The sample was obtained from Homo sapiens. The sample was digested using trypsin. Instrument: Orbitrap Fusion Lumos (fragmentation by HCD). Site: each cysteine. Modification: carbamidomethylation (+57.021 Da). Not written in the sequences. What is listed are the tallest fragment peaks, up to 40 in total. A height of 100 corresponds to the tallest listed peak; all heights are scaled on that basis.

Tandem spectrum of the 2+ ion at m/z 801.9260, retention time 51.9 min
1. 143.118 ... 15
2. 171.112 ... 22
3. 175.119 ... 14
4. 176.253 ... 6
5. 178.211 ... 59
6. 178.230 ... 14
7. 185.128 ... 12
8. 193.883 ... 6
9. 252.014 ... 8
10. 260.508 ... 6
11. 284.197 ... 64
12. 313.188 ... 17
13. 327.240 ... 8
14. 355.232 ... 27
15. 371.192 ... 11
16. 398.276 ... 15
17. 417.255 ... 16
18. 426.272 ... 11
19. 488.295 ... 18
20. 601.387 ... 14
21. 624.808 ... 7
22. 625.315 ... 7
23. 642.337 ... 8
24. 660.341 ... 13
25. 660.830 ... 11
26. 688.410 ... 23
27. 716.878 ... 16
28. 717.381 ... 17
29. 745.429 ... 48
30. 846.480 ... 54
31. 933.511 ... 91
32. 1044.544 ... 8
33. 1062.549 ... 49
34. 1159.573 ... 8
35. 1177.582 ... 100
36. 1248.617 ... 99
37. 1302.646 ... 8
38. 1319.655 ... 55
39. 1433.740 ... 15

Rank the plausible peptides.
GILAADESTGSIAK[GG]R [0.99]

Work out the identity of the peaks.
| m/z | ion |
|---|---|
| 175.119 | y1 +R |
| 417.255 | y2 +K[GG] |
| 488.295 | y3 +A |
| 688.410 | y5 +SI |
| 745.429 | y6 +G |
| 846.480 | y7 +T |
| 933.511 | y8 +S |
| 1062.549 | y9 +E |
| 1177.582 | y10 +D |
| 1248.617 | y11 +A |
| 624.808 | y11++ |
| 1319.655 | y12 +A |
| 716.878 | y13++ +L |
| 171.112 | b2 +GI |
| 284.197 | b3 +L |
| 355.232 | b4 +A |
| 426.272 | b5 +A |
| 1044.544 | y9-H2O |
| 1159.573 | y10-H2O |
| 143.118 | a2 |
| 327.240 | a4 |
| 398.276 | a5 |
| 185.128 | int LA |
| 371.192 | int LAAD |
| 625.315 | y11++ M+1 |
| 717.381 | y13++ M+1 |

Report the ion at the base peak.
You are looking at y10 at m/z 1177.582, which corresponds to the last 10 residues (DESTGSIAKR), charge 1+.

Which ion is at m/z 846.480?
m/z 846.480 represents y7, namely the last 7 residues (TGSIAKR), charge 1+.

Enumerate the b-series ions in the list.
b2, b3, b4 and b5.

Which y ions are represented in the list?
y1, y2, y3, y5, y6, y7, y8, y9, y10, y11, y12 and y13.